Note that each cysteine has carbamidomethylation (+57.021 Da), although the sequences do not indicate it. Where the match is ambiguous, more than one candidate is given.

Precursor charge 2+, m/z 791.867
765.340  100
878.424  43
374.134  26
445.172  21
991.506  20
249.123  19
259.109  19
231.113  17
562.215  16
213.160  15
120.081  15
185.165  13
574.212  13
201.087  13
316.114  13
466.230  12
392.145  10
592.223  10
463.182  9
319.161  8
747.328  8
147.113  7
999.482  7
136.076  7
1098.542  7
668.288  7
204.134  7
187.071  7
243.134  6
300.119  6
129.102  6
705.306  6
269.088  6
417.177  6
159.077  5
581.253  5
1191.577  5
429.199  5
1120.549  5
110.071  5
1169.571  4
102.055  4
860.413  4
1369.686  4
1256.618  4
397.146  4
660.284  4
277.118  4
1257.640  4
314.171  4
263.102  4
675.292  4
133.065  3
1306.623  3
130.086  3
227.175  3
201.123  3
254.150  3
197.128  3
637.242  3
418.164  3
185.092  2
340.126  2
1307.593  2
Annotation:
a1: 102.055
imm. F: 120.081
y1-H2O: 129.102
y1-NH3: 130.086
y1: 147.113
DA-CO internal: 159.077
PS internal: 185.092
DA internal: 187.071
AE internal: 201.087
y2: 204.134
IL internal: 227.175
EI internal: 243.134
a2: 249.123
b2-H2O: 259.109
FD internal: 263.102
b2: 277.118
PSD internal: 300.119
AEI internal: 314.171
DAE internal: 316.114
y3: 319.161
b3-H2O: 374.134
b3: 392.145
DAEI internal: 429.199
b4-H2O: 445.172
b4: 463.182
y4: 466.230
PSDFD internal: 562.215
b5-H2O: 574.212
y5: 581.253
b5: 592.223
y6: 668.288
b6: 705.306
y7-H2O: 747.328
y7: 765.340
y8-H2O: 860.413
y8: 878.424
y9: 991.506
y10: 1120.549
y11: 1191.577
y12: 1306.623
Best hit: EFDAEILPSDFDGK, 99%
PTMs: none | Chemical formula: C71H103N15O26 | Intensity explained: 79% | Bond coverage: 12 of 13 | Source protein: Cellular retinaldehyde-binding protein b (rlbp1b, Q6P027)

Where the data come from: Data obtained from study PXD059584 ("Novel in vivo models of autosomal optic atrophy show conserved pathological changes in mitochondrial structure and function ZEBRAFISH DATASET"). In terms of species, the sample is from Danio rerio. Experimental condition: material: larval heads. Digestion enzyme: trypsin. Data were collected on Q Exactive. Processing: isotope clusters collapsed and converted to charge 1; other peaks left as measured.